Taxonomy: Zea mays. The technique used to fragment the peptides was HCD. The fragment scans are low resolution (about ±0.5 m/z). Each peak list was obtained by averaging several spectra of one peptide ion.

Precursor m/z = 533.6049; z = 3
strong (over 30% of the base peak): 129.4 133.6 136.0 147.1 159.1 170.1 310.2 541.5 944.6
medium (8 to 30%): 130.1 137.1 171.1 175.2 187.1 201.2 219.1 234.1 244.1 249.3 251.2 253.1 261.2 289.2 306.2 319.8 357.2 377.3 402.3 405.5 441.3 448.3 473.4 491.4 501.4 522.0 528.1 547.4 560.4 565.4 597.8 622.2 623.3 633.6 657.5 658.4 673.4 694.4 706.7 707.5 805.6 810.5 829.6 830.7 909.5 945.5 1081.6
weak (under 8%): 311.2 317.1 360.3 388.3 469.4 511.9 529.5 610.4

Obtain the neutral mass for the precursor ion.
1597.793 Da, found by subtracting 1.00728 from the m/z and multiplying the difference by 3.

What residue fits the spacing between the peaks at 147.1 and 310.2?
The residue mass of tyrosine (Y) is 163.1, which matches the gap of 163.1.

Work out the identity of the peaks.
147.1,y1 +K
310.2,y2 +Y
473.4,y3 +Y
560.4,y4 +S
673.4,y5 +L
829.6,y7 +GV
944.6,y8 +D
1081.6,y9 +H
541.5,y9++
597.8,y10++ +L
633.6,y11++ +A
317.1,b2-NH3
388.3,b3-NH3
306.2,a2
377.3,a3
136.0,Imm-Y
159.1,Imm-W
830.7,y7 iso1
945.5,y8 iso1

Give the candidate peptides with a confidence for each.
#1 WFALHDGVLSYYK: 0.99

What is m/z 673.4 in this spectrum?
The identity of the m/z 673.4 peak is y5: the last 5 residues (LSYYK), charge 1+.

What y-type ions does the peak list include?
y1, y2, y3, y4, y5, y7, y8, y9, y10 and y11.